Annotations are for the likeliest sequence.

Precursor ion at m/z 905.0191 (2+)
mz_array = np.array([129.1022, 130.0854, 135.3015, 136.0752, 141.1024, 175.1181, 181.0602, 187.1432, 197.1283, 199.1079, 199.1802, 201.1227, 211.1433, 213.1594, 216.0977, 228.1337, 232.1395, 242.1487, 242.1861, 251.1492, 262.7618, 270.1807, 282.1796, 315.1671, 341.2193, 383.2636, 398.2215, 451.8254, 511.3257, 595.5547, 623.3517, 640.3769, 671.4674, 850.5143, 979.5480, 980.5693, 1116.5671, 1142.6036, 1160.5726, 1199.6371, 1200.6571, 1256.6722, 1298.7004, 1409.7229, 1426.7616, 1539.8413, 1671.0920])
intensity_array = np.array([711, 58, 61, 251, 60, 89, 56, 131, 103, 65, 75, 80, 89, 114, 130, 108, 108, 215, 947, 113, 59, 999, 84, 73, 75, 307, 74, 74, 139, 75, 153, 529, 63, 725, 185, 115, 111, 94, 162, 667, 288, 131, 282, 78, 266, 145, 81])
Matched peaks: 175.1181 [y1 +R] | 232.1395 [y2 +G] | 640.3769 [y6] | 850.5143 [y8 +PL] | 979.5480 [y9 +E] | 1142.6036 [y10 +Y] | 1199.6371 [y11 +G] | 1298.7004 [y12 +V] | 1426.7616 [y13 +Q] | 1539.8413 [y14 +I] | 270.1807 [b2 +[Carbamidomethyl]-VL] | 383.2636 [b3 +I] | 511.3257 [b4 +Q] | 623.3517 [y6-NH3] | 1409.7229 [y13-NH3] | 129.1022 [a1] | 242.1861 [a2] | 199.1079 [internal PT] | 211.1433 [internal PL] | 228.1337 [internal QV] | 242.1487 [internal IQ] | 341.2193 [internal IQV] | 136.0752 [Imm-Y]
Top candidate: [Carbamidomethyl]-VLIQVGYEPLPPTIGR - 0.65
Precursor neutral mass: 1808.024 Da

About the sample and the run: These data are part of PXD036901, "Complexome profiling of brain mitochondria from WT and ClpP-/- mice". Sample origin: Mus musculus. The study asks which endogenous mitochondrial proteins are substrates or partners of the CLPXP machinery by comparing native complex migration in mitochondria from wild-type and Clpp knockout mice. Brain mitochondria from one mouse per genotype were separated by blue native electrophoresis. Each gel lane was cut into fractions that were analysed by LC-MS/MS for complexome profiling. Sample details: run type: fraction series; material: brain mitochondria; genotype: Clpp knockout; extract: digitonin-solubilised mitochondrial complexes. Enzyme used for proteolysis: trypsin. Acquisition: HCD on Q Exactive.